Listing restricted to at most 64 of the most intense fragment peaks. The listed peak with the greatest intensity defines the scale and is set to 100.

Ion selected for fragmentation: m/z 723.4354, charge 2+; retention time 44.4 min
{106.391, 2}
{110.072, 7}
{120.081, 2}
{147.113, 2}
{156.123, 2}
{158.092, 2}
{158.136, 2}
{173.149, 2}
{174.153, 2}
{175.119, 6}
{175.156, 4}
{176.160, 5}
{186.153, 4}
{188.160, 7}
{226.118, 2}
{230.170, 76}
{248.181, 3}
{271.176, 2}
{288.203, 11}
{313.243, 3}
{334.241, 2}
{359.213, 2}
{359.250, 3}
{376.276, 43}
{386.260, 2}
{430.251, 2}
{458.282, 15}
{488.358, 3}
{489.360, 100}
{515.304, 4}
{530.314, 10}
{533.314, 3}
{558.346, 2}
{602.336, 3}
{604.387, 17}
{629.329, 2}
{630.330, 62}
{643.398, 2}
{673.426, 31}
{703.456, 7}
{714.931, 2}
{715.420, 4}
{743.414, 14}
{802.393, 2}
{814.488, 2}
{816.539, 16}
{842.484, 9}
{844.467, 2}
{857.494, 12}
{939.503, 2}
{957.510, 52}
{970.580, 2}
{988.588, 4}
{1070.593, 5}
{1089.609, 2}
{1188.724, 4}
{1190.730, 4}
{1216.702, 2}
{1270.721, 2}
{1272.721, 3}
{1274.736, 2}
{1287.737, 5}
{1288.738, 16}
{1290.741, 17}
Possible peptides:
1. [TMT6plex]-K[Succinyl]GDIVDIK[TMT6plex], 0.90
Calculated mass: 1444.8543 Da
Matched intensity: 68%
Cleavages seen: 7 of 7
Protein: Large ribosomal subunit protein eL21 (Rpl21, O09167)
Position in protein: 36-43
Taxon: Mus musculus
Neutral mass: 1444.856 Da
Ions assigned: 489.360 (y2); 230.170 (whole tag); 630.330 (b3); 957.510 (b6); 376.276 (y1); 604.387 (y3); 816.539 (y5); 458.282 (b1); 743.414 (b4); 842.484 (b5); 703.456 (y4); 1070.593 (b7); 515.304 (b2); 715.420 (a4); 988.588 (y7); 359.250 (y1-NH3); 602.336 (a3); 970.580 (y7-H2O); 939.503 (b6-H2O); 814.488 (a5)

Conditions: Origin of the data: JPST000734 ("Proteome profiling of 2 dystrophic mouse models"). Source organism: Mus musculus. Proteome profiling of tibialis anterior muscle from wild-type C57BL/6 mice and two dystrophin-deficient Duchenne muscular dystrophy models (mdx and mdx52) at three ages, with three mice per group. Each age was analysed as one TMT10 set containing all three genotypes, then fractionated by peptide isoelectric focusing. Recorded for this sample: strain: C57BL/6 background; material: tibialis anterior muscle; health: mixed: healthy and Duchenne muscular dystrophy models; multiplexed genotypes: wild type, mdx, mdx52 (3 mice each); fraction: IEF fraction 22. Protease used: trypsin. MS instrument: Q Exactive | fragmentation: HCD.